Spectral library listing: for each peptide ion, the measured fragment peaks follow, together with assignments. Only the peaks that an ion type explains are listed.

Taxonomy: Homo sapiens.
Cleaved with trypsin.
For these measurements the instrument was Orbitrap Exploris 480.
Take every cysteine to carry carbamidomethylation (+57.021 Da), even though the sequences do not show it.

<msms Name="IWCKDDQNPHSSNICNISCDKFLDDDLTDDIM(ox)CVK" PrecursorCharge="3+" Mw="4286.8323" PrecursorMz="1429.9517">
<x>129.102 133.043 147.112 246.181 272.175 289.132 300.170 404.160 406.211 460.199 489.246 519.184 553.246 602.332 666.329 703.319 717.358 781.356 818.348 896.379 922.429 946.393 985.418 997.421 1041.961 1042.458 1043.438 1060.449 1103.472 1110.510 1161.543 1208.539 1223.011 1223.508 1225.542 1276.558 1287.051 1294.555 1340.573 1360.592 1381.584 1408.591 1417.126 1424.256 1455.603 1466.135 1474.637 1532.137 1582.683 1614.686 1696.753</x>
<relInt>66 39 35 26 45 59 63 26 81 56 48 31 67 40 87 58 39 68 100 22 28 28 29 32 22 42 34 100 26 54 29 29 24 43 36 34 33 55 67 36 47 44 24 60 52 32 31 24 44 36 23</relInt>
<annotation>"y(1)-H2O" "imm C(cam)" "y(1)" "y(2)" "a(2)" "int CK" "b(2)" "int CKD" "y(3)" "b(3)" "y(4)-CH4SO" "int CKDD" "y(4)" "y(5)-CH4SO" "y(5)" "b(5)" "y(6)-CH4SO" "y(6)" "b(6)" "y(7)" "y(15)^2" "b(7)" "b(16)^2" "y(8)" "b(17)^2" "b(8)-H2O" "b(8)-NH3" "b(8)" "y(18)^2" "y(9)" "y(10)-CH4SO" "y(10)-NH3" "b(20)^2" "b(20)^2 13C" "y(10)" "b(10)-H2O" "b(21)^2" "b(10)" "y(11)" "b(22)^2" "b(11)" "b(23)-NH3^2" "b(23)^2" "precursor-NH3^3" "y(12)" "b(24)-NH3^2" "b(24)^2" "b(25)^2" "b(13)" "y(27)^2" "b(28)^2"</annotation>
</msms>
Confidence in the match: almost certain, 99%

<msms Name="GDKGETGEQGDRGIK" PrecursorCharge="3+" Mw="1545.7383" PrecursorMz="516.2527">
<x>101.071 102.055 129.103 130.087 141.067 145.062 147.113 159.077 173.056 187.072 237.164 244.130 283.141 288.121 294.679 317.219 323.188 340.163 358.174 378.214 378.709 387.220 387.669 442.735 458.907 459.237 469.209 473.322 480.251 487.218 497.246 510.252 510.582 530.775 570.341 588.259 595.303 614.804 623.807 627.361 687.853 755.416 773.432 774.323 902.465 959.494</x>
<relInt>26 32 100 16 6 6 22 12 6 18 9 5 7 7 5 4 6 4 6 7 20 4 4 6 12 13 5 12 8 10 5 7 10 16 5 5 4 8 38 7 8 5 22 7 4 7</relInt>
<annotation>"imm Q" "imm E" "y(1)-H2O" "y(1)-NH3" "int TG-H2O" "a(2)" "y(1)" "int TG" "b(2)" "int GE" "y(4)^2" "int DK" "b(3)-H2O" "int GET" "y(5)^2" "y(3)" "y(6)^2" "b(4)-H2O" "b(4)" "y(7)-H2O^2" "y(7)-NH3^2" "y(7)^2" "b(8)^2" "y(8)-H2O^2" "y(13)^3" "y(13)^3 13C" "b(5)-H2O" "y(4)" "y(9)^2" "b(5)" "y(14)^3" "precursor-H2O^3" "precursor-NH3^3" "y(10)^2" "y(5)-H2O" "b(6)" "y(11)^2" "y(12)-H2O^2" "y(12)^2" "y(6)-H2O" "y(13)^2" "y(7)-H2O" "y(7)" "b(8)" "y(8)" "y(9)"</annotation>
</msms>
Confidence in the match: almost certain, 99%